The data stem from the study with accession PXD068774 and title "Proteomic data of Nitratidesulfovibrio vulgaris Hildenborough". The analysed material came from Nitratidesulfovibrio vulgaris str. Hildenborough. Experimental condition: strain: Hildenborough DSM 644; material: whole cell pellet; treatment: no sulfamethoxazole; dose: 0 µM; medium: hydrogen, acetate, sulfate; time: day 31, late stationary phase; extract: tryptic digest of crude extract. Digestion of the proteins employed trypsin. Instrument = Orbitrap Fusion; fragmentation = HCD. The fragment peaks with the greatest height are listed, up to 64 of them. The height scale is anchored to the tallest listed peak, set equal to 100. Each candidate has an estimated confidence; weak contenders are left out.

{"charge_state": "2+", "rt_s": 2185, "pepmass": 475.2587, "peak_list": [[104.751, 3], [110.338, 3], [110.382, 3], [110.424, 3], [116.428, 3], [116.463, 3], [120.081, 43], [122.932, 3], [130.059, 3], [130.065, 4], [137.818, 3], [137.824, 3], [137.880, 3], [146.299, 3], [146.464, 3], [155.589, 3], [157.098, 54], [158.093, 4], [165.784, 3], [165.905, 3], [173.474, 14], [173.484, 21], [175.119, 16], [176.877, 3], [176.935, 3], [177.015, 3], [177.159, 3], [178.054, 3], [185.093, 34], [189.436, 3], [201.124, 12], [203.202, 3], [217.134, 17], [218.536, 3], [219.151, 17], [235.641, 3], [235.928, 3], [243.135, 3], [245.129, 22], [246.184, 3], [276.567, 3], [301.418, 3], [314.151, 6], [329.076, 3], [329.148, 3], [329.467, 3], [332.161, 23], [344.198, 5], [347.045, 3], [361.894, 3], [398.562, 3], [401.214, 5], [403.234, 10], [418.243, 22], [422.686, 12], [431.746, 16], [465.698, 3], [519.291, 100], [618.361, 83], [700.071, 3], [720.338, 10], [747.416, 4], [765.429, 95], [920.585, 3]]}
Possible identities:
1. SPFVTSGVR, almost certain, 99%
Molecular formula: C42H68N12O13; Error: -0.0 ppm; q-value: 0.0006; Observed mass: 948.503 Da
Fragment annotation: y1 at 175.119, y4 at 418.243, y5 at 519.291, y6 at 618.361, y7 at 765.429, y8(2+) at 431.746, b2 at 185.093, b3 at 332.161, y1-NH3 at 158.093, y4-NH3 at 401.214, y7-H2O at 747.416, b3-H2O at 314.151, a2 at 157.098, internal VT at 201.124, internal PF-CO at 217.134, internal PF at 245.129, internal PFV at 344.198, imm. F at 120.081